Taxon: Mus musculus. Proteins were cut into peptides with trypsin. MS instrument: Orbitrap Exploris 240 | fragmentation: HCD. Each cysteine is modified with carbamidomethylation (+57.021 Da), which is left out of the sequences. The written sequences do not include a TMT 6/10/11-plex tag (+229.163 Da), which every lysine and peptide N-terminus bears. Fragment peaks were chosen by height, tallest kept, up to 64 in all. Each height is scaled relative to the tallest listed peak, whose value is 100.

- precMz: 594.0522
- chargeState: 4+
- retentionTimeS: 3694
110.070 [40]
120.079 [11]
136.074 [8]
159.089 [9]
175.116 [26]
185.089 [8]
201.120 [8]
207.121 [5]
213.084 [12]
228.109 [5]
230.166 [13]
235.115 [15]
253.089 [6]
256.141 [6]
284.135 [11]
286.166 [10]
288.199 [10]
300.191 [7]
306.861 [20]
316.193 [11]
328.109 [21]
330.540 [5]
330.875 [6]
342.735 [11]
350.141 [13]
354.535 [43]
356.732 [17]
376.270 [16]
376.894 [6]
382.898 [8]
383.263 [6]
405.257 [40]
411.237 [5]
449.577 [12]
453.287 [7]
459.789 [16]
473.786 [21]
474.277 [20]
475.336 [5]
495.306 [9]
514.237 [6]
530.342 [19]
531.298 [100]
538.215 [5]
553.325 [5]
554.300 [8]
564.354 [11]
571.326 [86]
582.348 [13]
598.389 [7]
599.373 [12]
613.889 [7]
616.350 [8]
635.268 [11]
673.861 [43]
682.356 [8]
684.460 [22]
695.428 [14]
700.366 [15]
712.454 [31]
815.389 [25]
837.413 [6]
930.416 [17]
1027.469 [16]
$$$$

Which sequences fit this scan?
RNVIPHDIGDPDDEPWLR
Reliability: confident, 99%
Alternatives: none

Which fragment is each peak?
110.070 is H immonium | 159.089 is W immonium | 175.116 is y1 | 185.089 is internal-DP-CO | 207.121 is internal-PH-CO | 213.084 is internal-DP | 230.166 is cleaved tag | 235.115 is internal-PH | 253.089 is internal-HD | 256.141 is internal-PW-CO | 284.135 is internal-PW | 286.166 is y4++ | 288.199 is y2 | 300.191 is b3++ | 316.193 is b6+++ | 328.109 is internal-DPD | 350.141 is internal-PHD | 354.535 is b7+++ | 356.732 is b4++ | 405.257 is b5++ | 411.237 is b9+++ | 449.577 is b10+++ | 473.786 is b6++ | 474.277 is y3 | 514.237 is y8++ | 531.298 is b7++ | 554.300 is y4-NH3 | 571.326 is y4 | 582.348 is b3-NH3 | 599.373 is b3 | 616.350 is b9++ | 635.268 is internal-PHDIGD | 673.861 is b10++ | 682.356 is y5-H2O | 684.460 is a4 | 695.428 is b4-NH3 | 700.366 is y5 | 712.454 is b4 | 815.389 is y6 | 837.413 is b13++ | 930.416 is y7 | 1027.469 is y8

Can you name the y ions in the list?
y1, y2, y3, y4, y5, y6, y7 and y8.

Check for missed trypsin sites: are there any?
1, located after R1.

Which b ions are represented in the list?
b3, b4, b5, b6, b7, b9, b10 and b13.

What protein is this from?
Non-lysosomal glucosylceramidase (Gba2, Q69ZF3), residues 579 to 596.